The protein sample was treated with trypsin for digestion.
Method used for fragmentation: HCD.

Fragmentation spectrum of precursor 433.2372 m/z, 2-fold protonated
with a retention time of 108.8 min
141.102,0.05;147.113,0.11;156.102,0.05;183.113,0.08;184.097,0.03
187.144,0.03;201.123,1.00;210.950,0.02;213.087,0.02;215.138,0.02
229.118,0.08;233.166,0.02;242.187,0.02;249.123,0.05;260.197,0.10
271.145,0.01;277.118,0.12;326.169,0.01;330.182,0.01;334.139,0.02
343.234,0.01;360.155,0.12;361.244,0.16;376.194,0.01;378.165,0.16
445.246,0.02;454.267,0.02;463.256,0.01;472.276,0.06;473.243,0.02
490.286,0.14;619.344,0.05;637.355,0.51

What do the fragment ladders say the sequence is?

A precursor at m/z 433.2372 with charge 2+ means a neutral mass of 864.460 Da.

y-ion series, C-terminus onward, starting at 19.018 (water plus a proton):
y1 147.113: +128.095 = K
y2 260.197: +113.084 = L/I
y3 361.244: +101.047 = T
y4 490.286: +129.042 = E
y5 637.355: +147.069 = F
From the last y ion to the intact peptide (MH+): 228.11 = a mass that would fit D + L/I, or E + V, or M + P

Sequence with mass gaps: [228.11 Da]FETLK. Each L may be isoleucine.

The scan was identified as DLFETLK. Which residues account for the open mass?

DL accounts for the 228.11 gap (calc. 228.111).
The peptide's calculated mass is 864.459 Da.

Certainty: 0.99
Interpreted peaks: y1 +K (147.113), y2 +L (260.197), y3 +T (361.244), y4 +E (490.286), y5 +F (637.355), b2 +DL (229.118), y2-H2O (242.187), y3-H2O (343.234), y4-H2O (472.276), y5-H2O (619.344), a2 (201.123), int. TL-CO (187.144), int. TL (215.138), int. FE-CO (249.123), int. FE (277.118), int. FET-H2O (360.155), int. FET (378.165)